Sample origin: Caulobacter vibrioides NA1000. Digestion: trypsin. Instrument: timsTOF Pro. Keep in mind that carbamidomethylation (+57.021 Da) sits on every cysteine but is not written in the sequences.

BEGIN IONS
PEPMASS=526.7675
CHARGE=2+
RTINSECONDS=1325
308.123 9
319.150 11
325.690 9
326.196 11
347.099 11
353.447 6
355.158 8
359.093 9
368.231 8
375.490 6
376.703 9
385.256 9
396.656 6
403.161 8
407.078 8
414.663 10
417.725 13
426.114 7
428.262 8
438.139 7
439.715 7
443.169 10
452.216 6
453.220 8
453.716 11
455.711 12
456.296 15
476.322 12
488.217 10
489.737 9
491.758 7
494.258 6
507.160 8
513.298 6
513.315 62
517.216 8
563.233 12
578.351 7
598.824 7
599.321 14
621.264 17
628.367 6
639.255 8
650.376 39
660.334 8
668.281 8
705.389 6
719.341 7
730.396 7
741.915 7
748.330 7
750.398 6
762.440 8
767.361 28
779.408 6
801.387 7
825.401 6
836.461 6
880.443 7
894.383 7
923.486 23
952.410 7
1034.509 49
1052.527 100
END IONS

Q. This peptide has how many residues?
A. Residue count: 9.

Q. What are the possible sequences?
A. {"ESWHGAPLR": "firm"}

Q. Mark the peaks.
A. y6++ 325.690, y3-NH3 368.231, y3 385.256, b3 403.161, b8++ 439.715, y4 456.296, y5 513.315, y6 650.376, b6 668.281, y7 836.461, y8 923.486, prec 1052.527

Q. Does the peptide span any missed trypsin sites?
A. None.

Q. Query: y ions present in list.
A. y3, y4, y5, y6, y7 and y8.